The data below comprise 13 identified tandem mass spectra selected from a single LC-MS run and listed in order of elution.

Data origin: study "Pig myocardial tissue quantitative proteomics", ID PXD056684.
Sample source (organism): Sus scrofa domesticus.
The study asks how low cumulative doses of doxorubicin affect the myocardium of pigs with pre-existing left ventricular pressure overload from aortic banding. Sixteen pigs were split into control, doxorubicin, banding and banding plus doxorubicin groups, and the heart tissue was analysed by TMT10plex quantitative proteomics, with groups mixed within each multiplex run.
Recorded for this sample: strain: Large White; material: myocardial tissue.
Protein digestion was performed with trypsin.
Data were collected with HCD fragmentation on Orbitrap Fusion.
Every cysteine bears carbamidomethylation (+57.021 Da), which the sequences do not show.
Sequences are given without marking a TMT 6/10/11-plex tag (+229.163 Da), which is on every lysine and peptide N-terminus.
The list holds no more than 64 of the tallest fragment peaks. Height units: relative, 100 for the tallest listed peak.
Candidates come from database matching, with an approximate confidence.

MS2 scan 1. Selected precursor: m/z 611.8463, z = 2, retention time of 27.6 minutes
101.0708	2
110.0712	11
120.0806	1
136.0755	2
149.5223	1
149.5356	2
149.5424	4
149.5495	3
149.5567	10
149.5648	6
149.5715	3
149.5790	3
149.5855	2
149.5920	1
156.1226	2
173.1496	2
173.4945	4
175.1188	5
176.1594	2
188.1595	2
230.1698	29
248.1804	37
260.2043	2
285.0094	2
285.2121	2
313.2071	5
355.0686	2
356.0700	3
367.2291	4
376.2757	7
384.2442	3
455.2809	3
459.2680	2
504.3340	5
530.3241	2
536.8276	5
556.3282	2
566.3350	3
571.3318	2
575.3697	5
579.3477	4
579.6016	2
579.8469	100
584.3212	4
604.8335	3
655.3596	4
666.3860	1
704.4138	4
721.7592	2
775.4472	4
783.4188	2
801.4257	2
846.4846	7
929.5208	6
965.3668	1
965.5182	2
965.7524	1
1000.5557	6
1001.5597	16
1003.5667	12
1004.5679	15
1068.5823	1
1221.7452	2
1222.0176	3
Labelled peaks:
* 579.8469 = precursor-CH4SO++
* 230.1698 = tag ion
* 376.2757 = y1+
* 846.4846 = y6+
* 575.3697 = y3+
* 504.3340 = y2+
* 584.3212 = b4-CH4SO+
* 775.4472 = y5+
* 655.3596 = b5-CH4SO+
* 704.4138 = y4+
* 455.2809 = b3-CH4SO+
* 384.2442 = b2-CH4SO+
* 783.4188 = b6-CH4SO+
* 101.0708 = immonium Q
Peptide candidates: {"M(ox)AAEAQK": "fairly confident, 90%"}

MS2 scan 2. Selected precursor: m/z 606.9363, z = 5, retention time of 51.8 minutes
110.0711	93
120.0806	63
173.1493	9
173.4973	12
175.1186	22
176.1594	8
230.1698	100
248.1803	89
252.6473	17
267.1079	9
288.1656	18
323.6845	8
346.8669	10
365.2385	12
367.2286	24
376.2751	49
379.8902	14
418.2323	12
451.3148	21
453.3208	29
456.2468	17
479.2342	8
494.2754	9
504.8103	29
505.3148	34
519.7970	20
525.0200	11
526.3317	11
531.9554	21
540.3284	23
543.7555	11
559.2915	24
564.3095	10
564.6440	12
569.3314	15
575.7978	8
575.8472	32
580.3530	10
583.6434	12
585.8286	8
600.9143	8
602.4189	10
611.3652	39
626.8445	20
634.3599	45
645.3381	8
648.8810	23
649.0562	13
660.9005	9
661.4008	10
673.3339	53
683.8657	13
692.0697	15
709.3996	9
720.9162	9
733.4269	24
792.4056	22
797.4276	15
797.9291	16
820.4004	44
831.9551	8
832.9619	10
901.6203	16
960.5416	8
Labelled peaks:
* 230.1698 = tag ion
* 110.0711 = immonium H
* 120.0806 = immonium F
* 673.3339 = b4+
* 376.2751 = y1+
* 820.4004 = b5+
* 453.3208 = y6+++
* 559.2915 = b3+
* 792.4056 = a5+
* 451.3148 = y4++
* 901.6203 = y4+
* 692.0697 = y12+++
* 649.0562 = y11+++
* 543.7555 = b7++
* 645.3381 = a4+
* 479.2342 = b6++
Peptide candidates: {"EAENFHEEEDVDVKPAKK": "fairly confident, 90%"}

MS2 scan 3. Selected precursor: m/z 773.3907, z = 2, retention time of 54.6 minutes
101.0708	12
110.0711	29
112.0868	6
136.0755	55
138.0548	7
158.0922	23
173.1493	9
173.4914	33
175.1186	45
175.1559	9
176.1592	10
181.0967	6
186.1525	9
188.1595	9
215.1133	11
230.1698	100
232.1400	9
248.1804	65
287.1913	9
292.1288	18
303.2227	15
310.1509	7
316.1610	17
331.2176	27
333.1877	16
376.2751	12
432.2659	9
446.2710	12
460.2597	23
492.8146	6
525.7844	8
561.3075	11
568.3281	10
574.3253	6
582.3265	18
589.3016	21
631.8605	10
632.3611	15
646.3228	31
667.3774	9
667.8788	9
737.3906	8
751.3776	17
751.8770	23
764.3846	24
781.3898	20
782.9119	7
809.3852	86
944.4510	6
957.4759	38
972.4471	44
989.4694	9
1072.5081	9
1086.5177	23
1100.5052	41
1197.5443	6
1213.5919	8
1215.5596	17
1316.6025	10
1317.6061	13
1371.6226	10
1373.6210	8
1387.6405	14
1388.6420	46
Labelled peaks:
* 230.1698 = tag ion
* 809.3852 = b5+
* 136.0755 = immonium Y
* 175.1186 = y1+
* 972.4471 = b6+
* 1100.5052 = b7+
* 957.4759 = y8+
* 646.3228 = b4+
* 331.2176 = b1+
* 764.3846 = precursor-H2O++
* 1086.5177 = y9+
* 158.0922 = y1-NH3+
* 460.2597 = b2+
* 589.3016 = b3+
* 781.3898 = a5+
* 292.1288 = internal YQ
* 316.1610 = y3-NH3+
* 1215.5596 = y10+
* 333.1877 = y3+
* 303.2227 = a1+
* 446.2710 = y4+
* 101.0708 = immonium Q
* 561.3075 = a3+
* 215.1133 = y2-NH3+
* 232.1400 = y2+
* 432.2659 = a2+
* 1072.5081 = a7+
* 1213.5919 = b8+
* 737.3906 = y6+
* 1197.5443 = y10-H2O+
* 944.4510 = a6+
* 112.0868 = immonium R-NH3
* 574.3253 = y5+
Peptide candidates: {"TEEGYYQITGR": "confident, 99%"}

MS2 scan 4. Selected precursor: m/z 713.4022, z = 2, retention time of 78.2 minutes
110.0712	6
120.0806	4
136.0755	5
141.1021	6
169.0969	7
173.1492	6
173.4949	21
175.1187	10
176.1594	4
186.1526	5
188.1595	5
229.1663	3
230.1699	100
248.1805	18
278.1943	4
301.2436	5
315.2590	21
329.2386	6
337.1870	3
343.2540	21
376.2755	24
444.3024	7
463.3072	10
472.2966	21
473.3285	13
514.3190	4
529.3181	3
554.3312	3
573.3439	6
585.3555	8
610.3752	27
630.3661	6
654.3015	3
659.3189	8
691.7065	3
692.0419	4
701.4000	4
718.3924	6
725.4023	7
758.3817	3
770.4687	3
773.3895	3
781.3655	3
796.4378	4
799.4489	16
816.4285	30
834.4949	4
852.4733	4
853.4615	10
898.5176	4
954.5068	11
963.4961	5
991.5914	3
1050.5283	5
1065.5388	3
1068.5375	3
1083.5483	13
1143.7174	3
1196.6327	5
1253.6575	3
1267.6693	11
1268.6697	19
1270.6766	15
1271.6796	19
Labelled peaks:
* 230.1699 = tag ion
* 816.4285 = b6+
* 610.3752 = y3+
* 376.2755 = y1+
* 315.2590 = a1+
* 472.2966 = b2+
* 343.2540 = b1+
* 1083.5483 = y8+
* 954.5068 = y7+
* 463.3072 = y2+
* 853.4615 = y6+
* 444.3024 = a2+
* 725.4023 = y4+
* 573.3439 = b3+
* 630.3661 = b4+
* 963.4961 = b7+
* 1050.5283 = b8+
* 796.4378 = y5+
* 120.0806 = immonium F
* 701.4000 = b5+
* 1065.5388 = y8-H2O+
Peptide candidates: {"IETGADFSK": "confident, 99%"}

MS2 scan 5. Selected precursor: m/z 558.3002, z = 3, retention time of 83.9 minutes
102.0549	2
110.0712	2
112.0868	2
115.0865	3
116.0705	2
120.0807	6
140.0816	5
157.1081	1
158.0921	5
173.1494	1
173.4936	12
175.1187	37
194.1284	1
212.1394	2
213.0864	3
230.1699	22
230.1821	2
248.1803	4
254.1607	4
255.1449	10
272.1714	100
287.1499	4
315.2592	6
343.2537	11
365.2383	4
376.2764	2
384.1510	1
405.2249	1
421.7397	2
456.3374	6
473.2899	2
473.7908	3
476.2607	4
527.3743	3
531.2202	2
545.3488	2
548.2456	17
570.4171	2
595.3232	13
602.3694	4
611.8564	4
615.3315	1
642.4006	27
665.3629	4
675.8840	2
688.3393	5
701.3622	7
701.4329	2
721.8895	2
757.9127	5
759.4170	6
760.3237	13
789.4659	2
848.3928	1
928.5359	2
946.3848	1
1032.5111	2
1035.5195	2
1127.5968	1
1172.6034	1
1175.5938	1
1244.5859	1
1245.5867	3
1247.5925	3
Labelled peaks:
* 272.1714 = y2+
* 175.1187 = y1+
* 642.4006 = b4+
* 230.1699 = tag ion
* 548.2456 = internal DFRE
* 595.3232 = b8++
* 343.2537 = b1+
* 255.1449 = y2-NH3+
* 701.3622 = b10++
* 315.2592 = a1+
* 120.0807 = immonium F
* 456.3374 = b2+
* 158.0921 = y1-NH3+
* 254.1607 = y2-H2O+
* 527.3743 = b3+
* 213.0864 = internal DP
* 473.2899 = b6++
* 928.5359 = b6-NH3+
* 102.0549 = immonium E
* 789.4659 = b5+
* 112.0868 = immonium R-NH3
* 157.1081 = y1-H2O+
* 1172.6034 = b8-NH3+
Peptide candidates: {"LIADFREDPDPR": "confident, 99%"}

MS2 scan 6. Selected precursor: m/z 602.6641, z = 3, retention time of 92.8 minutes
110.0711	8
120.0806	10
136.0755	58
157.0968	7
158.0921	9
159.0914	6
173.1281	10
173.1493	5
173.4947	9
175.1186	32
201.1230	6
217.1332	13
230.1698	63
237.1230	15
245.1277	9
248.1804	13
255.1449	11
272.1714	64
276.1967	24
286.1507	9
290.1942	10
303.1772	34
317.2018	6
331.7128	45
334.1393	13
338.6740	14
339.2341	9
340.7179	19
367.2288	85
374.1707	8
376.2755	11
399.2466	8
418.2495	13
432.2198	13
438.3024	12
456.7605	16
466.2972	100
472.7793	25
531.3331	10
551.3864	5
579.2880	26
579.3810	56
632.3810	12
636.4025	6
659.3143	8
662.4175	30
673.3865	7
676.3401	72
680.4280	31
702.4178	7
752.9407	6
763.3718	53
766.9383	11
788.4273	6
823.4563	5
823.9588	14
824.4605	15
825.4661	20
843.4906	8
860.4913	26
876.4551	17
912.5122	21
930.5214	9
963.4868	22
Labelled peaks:
* 466.2972 = b2+
* 367.2288 = b1+
* 676.3401 = y5+
* 230.1698 = tag ion
* 136.0755 = immonium Y
* 579.3810 = b3+
* 763.3718 = y6+
* 331.7128 = b4-H2O++
* 303.1772 = y2+
* 175.1186 = y1+
* 680.4280 = b4+
* 662.4175 = b4-H2O+
* 579.2880 = y4+
* 963.4868 = y8+
* 912.5122 = b6-H2O+
* 340.7179 = b4++
* 876.4551 = y7+
* 456.7605 = b6-H2O++
* 338.6740 = y5++
* 432.2198 = y3+
* 217.1332 = internal PF-CO
* 438.3024 = a2+
* 173.1281 = internal SL-CO
* 120.0806 = immonium F
* 290.1942 = b3++
* 245.1277 = internal PF
* 286.1507 = y2-NH3+
* 339.2341 = a1+
* 930.5214 = b6+
* 158.0921 = y1-NH3+
* 374.1707 = internal PFE
* 110.0711 = immonium H
* 659.3143 = y5-NH3+
* 843.4906 = b5+
* 201.1230 = internal SL
* 551.3864 = a3+
Peptide candidates: {"HVITYSLSPFEQR": "confident, 99%"}

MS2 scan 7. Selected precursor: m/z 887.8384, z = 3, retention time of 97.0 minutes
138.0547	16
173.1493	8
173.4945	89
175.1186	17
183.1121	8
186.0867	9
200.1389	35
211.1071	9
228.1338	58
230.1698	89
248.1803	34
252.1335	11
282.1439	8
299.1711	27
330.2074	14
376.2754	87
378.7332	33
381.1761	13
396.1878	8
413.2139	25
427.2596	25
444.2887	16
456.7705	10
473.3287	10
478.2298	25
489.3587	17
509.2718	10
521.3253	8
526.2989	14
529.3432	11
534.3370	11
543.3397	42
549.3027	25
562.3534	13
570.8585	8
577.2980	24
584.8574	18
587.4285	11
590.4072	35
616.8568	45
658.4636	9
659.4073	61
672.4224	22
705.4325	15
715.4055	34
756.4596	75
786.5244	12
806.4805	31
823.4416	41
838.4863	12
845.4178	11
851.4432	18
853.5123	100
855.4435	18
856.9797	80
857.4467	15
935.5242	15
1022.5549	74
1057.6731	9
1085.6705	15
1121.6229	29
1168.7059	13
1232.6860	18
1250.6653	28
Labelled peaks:
* 853.5123 = y5+
* 230.1698 = tag ion
* 376.2754 = y1+
* 756.4596 = y4+
* 659.4073 = y3+
* 616.8568 = b7++
* 543.3397 = b6++
* 715.4055 = y11++
* 378.7332 = y4++
* 427.2596 = y5++
* 478.2298 = internal PPGPE
* 577.2980 = internal PPGPEV
* 444.2887 = b4++
* 1085.6705 = b6+
* 330.2074 = y3++
* 381.1761 = internal PGPE
* 562.3534 = y2+
* 1168.7059 = b7-CH4SO+
* 786.5244 = b3+
* 534.3370 = b6-H2O++
* 252.1335 = internal PPG
* 587.4285 = b1+
* 1057.6731 = a6+
* 658.4636 = b2+
Peptide candidates: {"KAQTPTM(ox)PPGPEVPPPWK": "confident, 99%"}

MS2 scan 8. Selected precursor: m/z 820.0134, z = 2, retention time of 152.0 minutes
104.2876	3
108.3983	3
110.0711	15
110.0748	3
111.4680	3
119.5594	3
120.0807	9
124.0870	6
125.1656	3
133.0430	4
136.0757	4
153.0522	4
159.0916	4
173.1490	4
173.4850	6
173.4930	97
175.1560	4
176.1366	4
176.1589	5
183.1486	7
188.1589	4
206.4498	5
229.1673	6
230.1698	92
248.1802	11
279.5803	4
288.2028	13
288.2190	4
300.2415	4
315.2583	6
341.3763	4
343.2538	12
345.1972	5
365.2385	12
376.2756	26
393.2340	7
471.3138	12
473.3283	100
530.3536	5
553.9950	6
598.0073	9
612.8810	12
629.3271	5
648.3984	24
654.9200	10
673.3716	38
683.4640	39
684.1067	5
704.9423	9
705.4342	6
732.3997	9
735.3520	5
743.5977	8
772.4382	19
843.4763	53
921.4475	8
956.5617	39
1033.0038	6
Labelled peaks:
* 473.3283 = y2+
* 230.1698 = tag ion
* 843.4763 = b6+
* 956.5617 = b7+
* 683.4640 = y4+
* 673.3716 = b4+
* 376.2756 = y1+
* 772.4382 = b5+
* 343.2538 = b1+
* 471.3138 = b2+
* 315.2583 = a1+
* 530.3536 = a3+
Peptide candidates: {"LQSDVAIPIPK": "confident, 99%"}

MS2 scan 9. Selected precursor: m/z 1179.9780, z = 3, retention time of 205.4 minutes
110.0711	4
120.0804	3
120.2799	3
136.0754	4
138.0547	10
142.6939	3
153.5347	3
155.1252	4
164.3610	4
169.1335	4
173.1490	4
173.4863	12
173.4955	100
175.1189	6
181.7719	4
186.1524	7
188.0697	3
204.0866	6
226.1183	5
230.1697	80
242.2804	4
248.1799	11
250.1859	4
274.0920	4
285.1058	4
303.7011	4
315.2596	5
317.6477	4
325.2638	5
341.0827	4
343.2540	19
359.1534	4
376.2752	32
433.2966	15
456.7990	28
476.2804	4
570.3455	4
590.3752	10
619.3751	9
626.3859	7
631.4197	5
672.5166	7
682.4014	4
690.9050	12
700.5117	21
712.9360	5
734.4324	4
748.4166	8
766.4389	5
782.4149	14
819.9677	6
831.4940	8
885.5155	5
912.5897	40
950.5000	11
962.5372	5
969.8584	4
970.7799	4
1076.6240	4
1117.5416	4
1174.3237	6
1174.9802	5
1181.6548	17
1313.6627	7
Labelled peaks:
* 230.1697 = tag ion
* 912.5897 = b4+
* 376.2752 = y1+
* 456.7990 = b4++
* 700.5117 = b2+
* 343.2540 = b1+
* 433.2966 = y2+
* 690.9050 = y7++
* 950.5000 = y11++
* 590.3752 = b7++
* 619.3751 = y3+
* 748.4166 = y8++
* 672.5166 = a2+
* 1313.6627 = y18++
* 626.3859 = y6++
* 819.9677 = b11++
* 766.4389 = y4+
* 315.2596 = a1+
* 570.3455 = internal KPD
* 120.0804 = immonium F
Peptide candidates: {"LKPDPVALCADFQEDEQKFWGK": "confident, 99%"}

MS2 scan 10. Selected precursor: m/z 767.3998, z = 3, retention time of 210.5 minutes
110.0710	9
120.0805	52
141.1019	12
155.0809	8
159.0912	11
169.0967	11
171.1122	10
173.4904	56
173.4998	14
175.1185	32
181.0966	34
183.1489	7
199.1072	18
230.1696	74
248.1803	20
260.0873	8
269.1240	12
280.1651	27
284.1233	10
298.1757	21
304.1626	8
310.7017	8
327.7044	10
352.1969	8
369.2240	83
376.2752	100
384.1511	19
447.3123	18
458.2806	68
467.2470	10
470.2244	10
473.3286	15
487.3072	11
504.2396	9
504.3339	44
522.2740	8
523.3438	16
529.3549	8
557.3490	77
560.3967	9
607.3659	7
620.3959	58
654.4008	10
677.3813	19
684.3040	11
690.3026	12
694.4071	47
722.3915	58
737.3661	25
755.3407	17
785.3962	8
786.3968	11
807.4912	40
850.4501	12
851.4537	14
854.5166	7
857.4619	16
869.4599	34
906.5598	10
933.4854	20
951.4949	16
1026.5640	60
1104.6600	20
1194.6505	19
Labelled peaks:
* 376.2752 = y1+
* 230.1696 = tag ion
* 620.3959 = y3+
* 722.3915 = b4+
* 120.0805 = immonium F
* 869.4599 = b5+
* 384.1511 = internal PGND
* 523.3438 = y2+
* 851.4537 = b5-H2O+
* 269.1240 = internal PGN
* 310.7017 = y3++
* 607.3659 = b3+
Peptide candidates: {"TLYDFPGNDAEDLPFK": "fairly confident, 90%"}
Probably mixed in: YETNLTFVGCVGMLDPPR, 3+, precursor 766.72. Ions: y1+ 175.1185, y3+ 369.2240, b2+ 522.2740, b4+ 737.3661, y7+ 785.3962, b5+ 850.4501, b6+ 951.4949

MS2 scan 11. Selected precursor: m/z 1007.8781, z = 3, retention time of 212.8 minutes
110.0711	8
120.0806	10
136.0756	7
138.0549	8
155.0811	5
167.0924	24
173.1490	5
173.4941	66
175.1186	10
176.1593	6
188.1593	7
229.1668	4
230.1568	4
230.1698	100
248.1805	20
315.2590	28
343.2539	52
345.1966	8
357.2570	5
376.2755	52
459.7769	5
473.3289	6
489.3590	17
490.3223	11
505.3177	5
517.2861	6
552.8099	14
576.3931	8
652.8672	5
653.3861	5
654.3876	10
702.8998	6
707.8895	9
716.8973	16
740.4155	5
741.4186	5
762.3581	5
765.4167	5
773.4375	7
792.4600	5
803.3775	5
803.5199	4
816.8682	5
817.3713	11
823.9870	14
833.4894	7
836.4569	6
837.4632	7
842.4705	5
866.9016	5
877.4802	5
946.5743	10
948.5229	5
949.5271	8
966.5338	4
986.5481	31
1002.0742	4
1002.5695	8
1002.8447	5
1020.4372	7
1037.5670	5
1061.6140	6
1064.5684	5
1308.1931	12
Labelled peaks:
* 230.1698 = tag ion
* 376.2755 = y1+
* 343.2539 = b1+
* 986.5481 = precursor-CH4SO+++
* 315.2590 = a1+
* 489.3590 = y2+
* 823.9870 = y10++
* 946.5743 = y6+
* 1002.5695 = y13++ isotope
* 833.4894 = y5+
* 1002.0742 = y13++
Peptide candidates: {"LPTM(ox)SEDLQDKIDDLSQEIK": "fairly confident, 90%"}

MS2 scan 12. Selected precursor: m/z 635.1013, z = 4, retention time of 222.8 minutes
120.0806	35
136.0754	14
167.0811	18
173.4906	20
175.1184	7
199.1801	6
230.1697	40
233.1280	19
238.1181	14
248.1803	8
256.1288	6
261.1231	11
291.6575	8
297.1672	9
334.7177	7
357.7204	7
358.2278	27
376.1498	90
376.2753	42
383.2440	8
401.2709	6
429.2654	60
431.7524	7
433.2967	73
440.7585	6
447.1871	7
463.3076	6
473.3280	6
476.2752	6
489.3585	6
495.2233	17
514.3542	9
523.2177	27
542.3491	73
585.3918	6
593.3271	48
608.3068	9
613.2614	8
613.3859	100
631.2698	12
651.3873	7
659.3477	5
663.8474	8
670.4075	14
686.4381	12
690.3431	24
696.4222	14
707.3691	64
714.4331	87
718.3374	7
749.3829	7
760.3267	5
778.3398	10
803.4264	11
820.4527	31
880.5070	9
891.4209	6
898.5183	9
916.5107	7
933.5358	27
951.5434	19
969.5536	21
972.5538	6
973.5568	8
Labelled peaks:
* 613.3859 = b4+
* 376.1498 = internal PYD
* 714.4331 = b5+
* 542.3491 = b3+
* 433.2967 = y2+
* 707.3691 = y4+
* 429.2654 = b2+
* 593.3271 = y3+
* 376.2753 = y1+
* 230.1697 = tag ion
* 120.0806 = immonium F
* 820.4527 = y5+
* 358.2278 = b1+
* 523.2177 = internal PYDF
* 933.5358 = y6+
* 690.3431 = y4-NH3+
* 969.5536 = b8+
* 951.5434 = b8-H2O+
* 233.1280 = internal PY-CO
* 238.1181 = internal PSA-H2O
* 136.0754 = immonium Y
* 696.4222 = b5-H2O+
* 631.2698 = internal PSAPYD
* 686.4381 = a5+
* 803.4264 = y5-NH3+
* 261.1231 = internal PY
* 880.5070 = b7-H2O+
* 514.3542 = a3+
* 898.5183 = b7+
* 297.1672 = y3++
* 447.1871 = internal APYD
* 749.3829 = internal PYDFIL
* 916.5107 = y6-NH3+
* 585.3918 = a4+
* 256.1288 = internal PSA
* 401.2709 = a2+
Peptide candidates: {"QALATPSAPYDFILLNCGK": "confident, 99%"}

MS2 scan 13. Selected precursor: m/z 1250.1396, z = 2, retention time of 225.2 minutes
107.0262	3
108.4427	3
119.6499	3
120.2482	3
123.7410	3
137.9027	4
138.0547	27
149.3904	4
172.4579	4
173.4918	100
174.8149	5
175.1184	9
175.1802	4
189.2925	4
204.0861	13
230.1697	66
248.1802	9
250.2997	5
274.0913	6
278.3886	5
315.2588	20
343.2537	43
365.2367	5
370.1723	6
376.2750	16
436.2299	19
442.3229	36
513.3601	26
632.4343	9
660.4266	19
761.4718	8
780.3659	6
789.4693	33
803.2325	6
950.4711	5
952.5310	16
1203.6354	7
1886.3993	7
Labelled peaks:
* 230.1697 = tag ion
* 343.2537 = b1+
* 442.3229 = b2+
* 789.4693 = b5+
* 513.3601 = b3+
* 315.2588 = a1+
* 436.2299 = y3+
* 660.4266 = b4+
* 952.5310 = b6+
* 175.1184 = y1+
* 632.4343 = a4+
* 761.4718 = a5+
* 780.3659 = y6+
* 370.1723 = internal PSNA
* 950.4711 = y8+
Peptide candidates: {"LVAFEYPSNAVEAVTQDNFR": "confident, 99%"}